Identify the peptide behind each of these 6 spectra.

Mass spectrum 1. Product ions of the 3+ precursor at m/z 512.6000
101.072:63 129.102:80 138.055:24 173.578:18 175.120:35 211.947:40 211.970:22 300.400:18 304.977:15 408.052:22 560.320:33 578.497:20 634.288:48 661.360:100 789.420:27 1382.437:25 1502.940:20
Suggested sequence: M(+15.99)KTEQLQTEQKR, strong
Modifications: oxidation on M1
Protein match: Ribose import permease protein RbsC (rbsC, P36948)
Measured neutral mass: 1534.778 Da
Order not shown by the fragments: M1-Q5, E9-K11
Peak assignments:
101.072 63 imm Q
129.102 80 ?
138.055 24 ?
173.578 18 ?
175.120 35 y1
211.947 40 ?
211.970 22 ?
300.400 18 ?
304.977 15 ?
408.052 22 ?
560.320 33 y4
578.497 20 ?
634.288 48 b5
661.360 100 y5
789.420 27 y6
1382.437 25 ?
1502.940 20 ?

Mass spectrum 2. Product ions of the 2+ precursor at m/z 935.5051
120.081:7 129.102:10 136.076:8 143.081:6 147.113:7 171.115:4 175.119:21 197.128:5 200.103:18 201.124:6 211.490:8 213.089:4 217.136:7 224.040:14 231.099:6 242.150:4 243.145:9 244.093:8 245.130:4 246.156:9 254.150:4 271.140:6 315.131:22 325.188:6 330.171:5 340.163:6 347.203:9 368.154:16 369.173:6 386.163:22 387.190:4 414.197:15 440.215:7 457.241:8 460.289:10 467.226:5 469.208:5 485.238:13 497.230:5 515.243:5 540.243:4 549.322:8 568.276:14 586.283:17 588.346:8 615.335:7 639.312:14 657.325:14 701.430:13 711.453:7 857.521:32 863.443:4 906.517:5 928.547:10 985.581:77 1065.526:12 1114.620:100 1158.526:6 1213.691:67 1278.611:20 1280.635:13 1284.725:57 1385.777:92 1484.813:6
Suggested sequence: AAGADVTAVEGAGVLQLTAR, very strong
Modifications: none
Protein match: Probable molybdopterin-guanine dinucleotide biosynthesis adapter protein (mobB, O31704)
Measured neutral mass: 1868.996 Da
Order not shown by the fragments: G11-A12, G13-V14
Peak assignments:
120.081 7 ?
129.102 10 ?
136.076 8 ?
143.081 6 b2
147.113 7 ?
171.115 4 int(AV)
175.119 21 y1
197.128 5 ?
200.103 18 b3
201.124 6 int(VT)
211.490 8 ?
213.089 4 ?
217.136 7 ?
224.040 14 ?
231.099 6 ?
242.150 4 int(LQ)
243.145 9 a4
244.093 8 int(GAD)
245.130 4 ?
246.156 9 y2
254.150 4 ?
271.140 6 b4
315.131 22 int(AGAD)
325.188 6 ?
330.171 5 ?
340.163 6 ?
347.203 9 y3
368.154 16 b5-H2O
369.173 6 ?
386.163 22 b5
387.190 4 int(ADVT)
414.197 15 ?
440.215 7 ?
457.241 8 a6
460.289 10 y4
467.226 5 b6-H2O
469.208 5 ?
485.238 13 b6
497.230 5 ?
515.243 5 ?
540.243 4 ?
549.322 8 ?
568.276 14 b7-H2O
586.283 17 b7
588.346 8 y5
615.335 7 ?
639.312 14 b8-H2O
657.325 14 b8
701.430 13 y6
711.453 7 ?
857.521 32 y8
863.443 4 ?
906.517 5 ?
928.547 10 ?
985.581 77 y10
1065.526 12 ?
1114.620 100 y11
1158.526 6 ?
1213.691 67 y12
1278.611 20 ?
1280.635 13 ?
1284.725 57 y13
1385.777 92 y14
1484.813 6 ?

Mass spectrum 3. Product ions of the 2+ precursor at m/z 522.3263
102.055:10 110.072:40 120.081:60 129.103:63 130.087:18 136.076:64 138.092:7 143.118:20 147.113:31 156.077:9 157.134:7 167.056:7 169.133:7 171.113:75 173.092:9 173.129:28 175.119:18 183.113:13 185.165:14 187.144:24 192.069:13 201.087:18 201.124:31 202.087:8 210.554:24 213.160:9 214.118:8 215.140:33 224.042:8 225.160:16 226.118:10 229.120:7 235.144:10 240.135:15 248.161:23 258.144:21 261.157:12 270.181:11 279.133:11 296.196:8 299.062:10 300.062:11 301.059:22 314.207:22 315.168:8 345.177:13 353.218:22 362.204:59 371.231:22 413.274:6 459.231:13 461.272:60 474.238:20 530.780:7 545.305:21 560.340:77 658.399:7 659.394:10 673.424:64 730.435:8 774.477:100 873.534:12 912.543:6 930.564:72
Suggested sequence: IGVTLVVNTK, very strong
Modifications: none
Protein match: Organic hydroperoxide resistance protein OhrB (ohrB, P80242)
Measured neutral mass: 1042.638 Da
Order not shown by the fragments: none
Peak assignments:
102.055 10 ?
110.072 40 ?
120.081 60 ?
129.103 63 y1-H2O
130.087 18 y1-NH3
136.076 64 ?
138.092 7 ?
143.118 20 a2
147.113 31 y1
156.077 9 ?
157.134 7 ?
167.056 7 ?
169.133 7 ?
171.113 75 b2
173.092 9 ?
173.129 28 int(VT-CO)
175.119 18 ?
183.113 13 int(VT-H2O)
185.165 14 int(LV-CO)
187.144 24 int(TL-CO)
192.069 13 ?
201.087 18 ?
201.124 31 int(VT)
202.087 8 ?
210.554 24 ?
213.160 9 int(LV)
214.118 8 int(VN)
215.140 33 int(TL)
224.042 8 ?
225.160 16 ?
226.118 10 ?
229.120 7 ?
235.144 10 ?
240.135 15 int(GVT-H2O)
248.161 23 y2
258.144 21 int(GVT)
261.157 12 ?
270.181 11 b3
279.133 11 ?
296.196 8 int(VTL-H2O)
299.062 10 ?
300.062 11 ?
301.059 22 ?
314.207 22 int(VTL)
315.168 8 int(VNT)
345.177 13 y3-NH3
353.218 22 b4-H2O
362.204 59 y3
371.231 22 b4
413.274 6 int(VTLV)
459.231 13 ?
461.272 60 y4
474.238 20 ?
530.780 7 ?
545.305 21 ?
560.340 77 y5
658.399 7 ?
659.394 10 ?
673.424 64 y6
730.435 8 ?
774.477 100 y7
873.534 12 y8
912.543 6 y9-H2O
930.564 72 y9

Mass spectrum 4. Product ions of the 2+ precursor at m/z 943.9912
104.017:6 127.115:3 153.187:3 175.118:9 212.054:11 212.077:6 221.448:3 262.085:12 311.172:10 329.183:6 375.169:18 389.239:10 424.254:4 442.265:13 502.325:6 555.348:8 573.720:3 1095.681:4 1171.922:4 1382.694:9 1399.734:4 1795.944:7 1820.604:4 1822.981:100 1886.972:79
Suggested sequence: M(+15.99)NLIPTVIEQTNRGER, strong
Modifications: oxidation on M1
Protein match: ATP-dependent Clp protease proteolytic subunit (clpP, P80244)
Measured neutral mass: 1885.968 Da
Order not shown by the fragments: M1-N2, P5-E15
Peak assignments:
104.017 6 ?
127.115 3 ?
153.187 3 ?
175.118 9 y1
212.054 11 ?
212.077 6 ?
221.448 3 ?
262.085 12 b2
311.172 10 b3-CH4SO
329.183 6 ?
375.169 18 b3
389.239 10 ?
424.254 4 b4-CH4SO
442.265 13 ?
502.325 6 ?
555.348 8 ?
573.720 3 ?
1095.681 4 ?
1171.922 4 ?
1382.694 9 y12-NH3
1399.734 4 y12
1795.944 7 ?
1820.604 4 ?
1822.981 100 ?
1886.972 79 precursor

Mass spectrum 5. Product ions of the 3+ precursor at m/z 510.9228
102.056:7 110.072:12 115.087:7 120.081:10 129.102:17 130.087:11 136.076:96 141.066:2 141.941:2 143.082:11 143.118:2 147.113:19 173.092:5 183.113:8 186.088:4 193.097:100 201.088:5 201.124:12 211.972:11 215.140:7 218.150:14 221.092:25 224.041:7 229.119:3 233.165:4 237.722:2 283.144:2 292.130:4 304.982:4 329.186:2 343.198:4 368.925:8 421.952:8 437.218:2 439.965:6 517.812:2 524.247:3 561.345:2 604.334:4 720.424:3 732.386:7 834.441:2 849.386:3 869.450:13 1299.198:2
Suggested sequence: GYAAEGIHGDLTQAK, strong
Modifications: none
Protein match: DEAD-box ATP-dependent RNA helicase CshA (cshA, P96614)
Measured neutral mass: 1529.747 Da
Order not shown by the fragments: G1-Y2, A4-I7, G9-Q13
Peak assignments:
102.056 7 imm E
110.072 12 imm H
115.087 7 int(AA-CO)
120.081 10 ?
129.102 17 y1-H2O
130.087 11 y1-NH3
136.076 96 imm Y
141.066 2 ?
141.941 2 ?
143.082 11 int(AA)
143.118 2 ?
147.113 19 y1
173.092 5 int(AE-CO)
183.113 8 ?
186.088 4 ?
193.097 100 a2
201.088 5 int(AE)
201.124 12 y2-NH3
211.972 11 ?
215.140 7 int(LT)
218.150 14 y2
221.092 25 b2
224.041 7 ?
229.119 3 int(DL)
233.165 4 ?
237.722 2 ?
283.144 2 ?
292.130 4 b3
304.982 4 ?
329.186 2 y3-NH3
343.198 4 int(LTQ)
368.925 8 ?
421.952 8 ?
437.218 2 int(EGIH)
439.965 6 ?
517.812 2 ?
524.247 3 ?
561.345 2 ?
604.334 4 ?
720.424 3 ?
732.386 7 y7
834.441 2 ?
849.386 3 ?
869.450 13 y8
1299.198 2 ?

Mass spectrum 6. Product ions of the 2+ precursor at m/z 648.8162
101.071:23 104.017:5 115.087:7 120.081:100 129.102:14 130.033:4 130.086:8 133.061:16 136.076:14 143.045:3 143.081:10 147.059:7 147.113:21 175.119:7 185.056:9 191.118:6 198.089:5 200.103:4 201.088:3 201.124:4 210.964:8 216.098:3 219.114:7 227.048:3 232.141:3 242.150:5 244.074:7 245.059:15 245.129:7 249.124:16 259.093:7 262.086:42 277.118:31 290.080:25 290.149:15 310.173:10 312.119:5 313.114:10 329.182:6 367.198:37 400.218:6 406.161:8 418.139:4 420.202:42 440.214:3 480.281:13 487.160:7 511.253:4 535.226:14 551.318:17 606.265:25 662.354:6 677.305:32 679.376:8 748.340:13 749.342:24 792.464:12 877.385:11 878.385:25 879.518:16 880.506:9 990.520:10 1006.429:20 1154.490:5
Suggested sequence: DC[+71.0371]QSIQAIGYK, strong
Protein match: tRNA dimethylallyltransferase (miaA, O31795)
Measured neutral mass: 1295.618 Da
Peak assignments:
101.071 23 imm Q
104.017 5 ?
115.087 7 ?
120.081 100 ?
129.102 14 y1-H2O
130.033 4 ?
130.086 8 y1-NH3
133.061 16 ?
136.076 14 imm Y
143.045 3 ?
143.081 10 ?
147.059 7 ?
147.113 21 y1
175.119 7 ?
185.056 9 ?
191.118 6 ?
198.089 5 ?
200.103 4 ?
201.088 3 ?
201.124 4 ?
210.964 8 ?
216.098 3 ?
219.114 7 ?
227.048 3 ?
232.141 3 ?
242.150 5 int(AIG)
244.074 7 ?
245.059 15 ?
245.129 7 ?
249.124 16 ?
259.093 7 ?
262.086 42 a2
277.118 31 ?
290.080 25 b2
290.149 15 ?
310.173 10 y2
312.119 5 ?
313.114 10 ?
329.182 6 int(QSI)
367.198 37 y3
400.218 6 int(SIQA)
406.161 8 ?
418.139 4 b3
420.202 42 ?
440.214 3 ?
480.281 13 y4
487.160 7 b4-H2O
511.253 4 ?
535.226 14 ?
551.318 17 y5
606.265 25 ?
662.354 6 y6-NH3
677.305 32 ?
679.376 8 y6
748.340 13 ?
749.342 24 ?
792.464 12 y7
877.385 11 ?
878.385 25 ?
879.518 16 ?
880.506 9 ?
990.520 10 y9-NH3
1006.429 20 ?
1154.490 5 ?

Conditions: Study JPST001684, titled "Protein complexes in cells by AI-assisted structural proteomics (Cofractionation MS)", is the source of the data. Sample origin: Bacillus subtilis subsp. subtilis str. 168. Protease used: trypsin. Acquisition instrument: Q Exactive.